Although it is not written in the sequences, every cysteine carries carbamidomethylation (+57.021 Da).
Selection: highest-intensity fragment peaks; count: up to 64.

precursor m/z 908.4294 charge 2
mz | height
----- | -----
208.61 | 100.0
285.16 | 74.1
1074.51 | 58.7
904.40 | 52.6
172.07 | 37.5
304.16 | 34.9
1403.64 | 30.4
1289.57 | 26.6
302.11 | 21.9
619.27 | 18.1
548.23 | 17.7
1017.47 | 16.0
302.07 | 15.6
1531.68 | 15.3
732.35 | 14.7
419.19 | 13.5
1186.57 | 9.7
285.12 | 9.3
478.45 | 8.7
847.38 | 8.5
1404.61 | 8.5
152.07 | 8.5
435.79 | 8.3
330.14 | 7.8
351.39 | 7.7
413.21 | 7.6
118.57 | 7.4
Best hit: NGIQNSQGLGDLAEDER (99%)
Molecular formula: C72H118N24O31
Precursor mass error: +2.6 ppm
Explained intensity: 67%
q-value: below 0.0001
Observed mass: 1814.844 Da
Stretches of unproven order: N1-G2, S6-Q7, E16-R17
Assignments:
304.16  y2
419.19  y3
548.23  y4
619.27  y5
732.35  y6
847.38  y7
904.40  y8
1017.47  y9
1074.51  y10
1289.57  y12
1403.64  y13
1531.68  y14
172.07  b2
285.16  b3
413.21  b4

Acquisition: Source organism: Arabidopsis thaliana. Sample conditions: strain: Columbia-0; genotype: wild type. Digested with trypsin. Mass spectrometer Q Exactive HF, fragmentation HCD.